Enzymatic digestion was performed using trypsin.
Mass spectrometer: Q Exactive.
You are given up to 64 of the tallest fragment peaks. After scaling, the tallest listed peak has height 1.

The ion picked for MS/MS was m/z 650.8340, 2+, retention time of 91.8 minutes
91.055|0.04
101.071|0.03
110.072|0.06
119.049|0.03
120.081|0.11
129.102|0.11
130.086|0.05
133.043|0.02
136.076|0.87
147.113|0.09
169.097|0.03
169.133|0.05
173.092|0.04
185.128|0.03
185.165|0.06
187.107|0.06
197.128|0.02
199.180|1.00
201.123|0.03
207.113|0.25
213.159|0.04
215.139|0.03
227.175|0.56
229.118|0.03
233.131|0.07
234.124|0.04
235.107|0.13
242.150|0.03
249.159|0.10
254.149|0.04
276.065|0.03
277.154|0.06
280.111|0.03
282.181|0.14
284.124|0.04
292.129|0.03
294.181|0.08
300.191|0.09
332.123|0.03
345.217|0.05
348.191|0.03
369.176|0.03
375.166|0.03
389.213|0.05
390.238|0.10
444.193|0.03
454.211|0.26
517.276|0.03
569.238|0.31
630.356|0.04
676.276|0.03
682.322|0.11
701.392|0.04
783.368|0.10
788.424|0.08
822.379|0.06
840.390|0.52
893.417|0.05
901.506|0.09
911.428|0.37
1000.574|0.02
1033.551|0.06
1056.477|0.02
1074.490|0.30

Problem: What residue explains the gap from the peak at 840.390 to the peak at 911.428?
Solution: Between the peaks lies a gap of 71.038, matching alanine (A), for which the residue mass is 71.037.

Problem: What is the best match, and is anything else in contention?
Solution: LLYAGTIDC(+57.02)FK
Confidence in the match: 0.99
Also possible: nothing close

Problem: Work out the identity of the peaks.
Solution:
* 120.081 = immonium F
* 129.102 = y1-H2O+
* 130.086 = y1-NH3+
* 133.043 = immonium C(cam)
* 136.076 = immonium Y
* 147.113 = y1+
* 197.128 = int(TI-H2O)
* 199.180 = a2+
* 201.123 = int(ID-CO)
* 207.113 = int(YA-CO)
* 215.139 = int(TI)
* 227.175 = b2+
* 229.118 = int(ID)
* 235.107 = int(YA)
* 276.065 = int(DC(+57.02))
* 277.154 = y2-NH3+
* 292.129 = int(YAG)
* 294.181 = y2+
* 348.191 = int(LYA)
* 390.238 = b3+
* 454.211 = y3+
* 569.238 = y4+
* 682.322 = y5+
* 783.368 = y6+
* 822.379 = y7-H2O+
* 840.390 = y7+
* 893.417 = y8-H2O+
* 911.428 = y8+
* 1056.477 = y9-H2O+
* 1074.490 = y9+

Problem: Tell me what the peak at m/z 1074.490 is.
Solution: You are looking at y9+ at m/z 1074.490, which corresponds to the last 9 residues (YAGTIDCFK), charge 1+.